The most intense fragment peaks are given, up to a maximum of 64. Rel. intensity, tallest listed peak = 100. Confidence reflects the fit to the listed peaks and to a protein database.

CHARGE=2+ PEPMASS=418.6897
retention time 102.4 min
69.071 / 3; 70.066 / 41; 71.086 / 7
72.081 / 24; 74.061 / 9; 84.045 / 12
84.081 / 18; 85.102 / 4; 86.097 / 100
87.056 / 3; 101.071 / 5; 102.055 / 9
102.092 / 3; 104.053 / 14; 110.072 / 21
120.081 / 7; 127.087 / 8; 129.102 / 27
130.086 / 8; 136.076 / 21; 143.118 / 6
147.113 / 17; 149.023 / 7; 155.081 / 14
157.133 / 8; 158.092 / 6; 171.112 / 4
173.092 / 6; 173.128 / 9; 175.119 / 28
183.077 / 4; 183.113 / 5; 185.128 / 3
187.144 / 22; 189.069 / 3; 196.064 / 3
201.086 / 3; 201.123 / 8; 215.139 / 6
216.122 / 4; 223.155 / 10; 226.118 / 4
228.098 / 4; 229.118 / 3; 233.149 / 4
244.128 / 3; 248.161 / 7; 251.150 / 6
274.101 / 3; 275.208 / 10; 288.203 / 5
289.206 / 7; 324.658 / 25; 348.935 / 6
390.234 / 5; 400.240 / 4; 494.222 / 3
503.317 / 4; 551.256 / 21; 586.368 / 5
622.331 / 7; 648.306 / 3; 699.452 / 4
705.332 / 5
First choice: MGPGGFDR, 0.90
Modified residues: none
Formula: C35H53N11O11S
Calculated mass: 835.3647 Da
Mass error: +0.2 ppm
Matched intensity: 23%
Bonds covered: 4 of 7
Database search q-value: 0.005
From protein: Heterogeneous nuclear ribonucleoprotein M (hnrnpm, F1R2E0)
Taxon: Danio rerio
Measured neutral mass: 835.365 Da
Order taken from the database: G4-D7
Marked peaks: y1 +R (175.12), y5 (551.26), y6 +P (648.31), y6 2+ (324.66), y7 +G (705.33), b2 +MG (189.07), y1-NH3 (158.09), immonium P (70.07), immonium M (104.05), immonium F (120.08)

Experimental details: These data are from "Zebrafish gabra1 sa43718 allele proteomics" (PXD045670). Sample organism: Danio rerio. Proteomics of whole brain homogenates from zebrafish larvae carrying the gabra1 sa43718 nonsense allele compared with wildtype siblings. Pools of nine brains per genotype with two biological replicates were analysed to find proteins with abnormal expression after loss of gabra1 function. Experimental condition: material: whole brain homogenate. Protein digestion was performed with trypsin. Acquisition instrument: Q Exactive.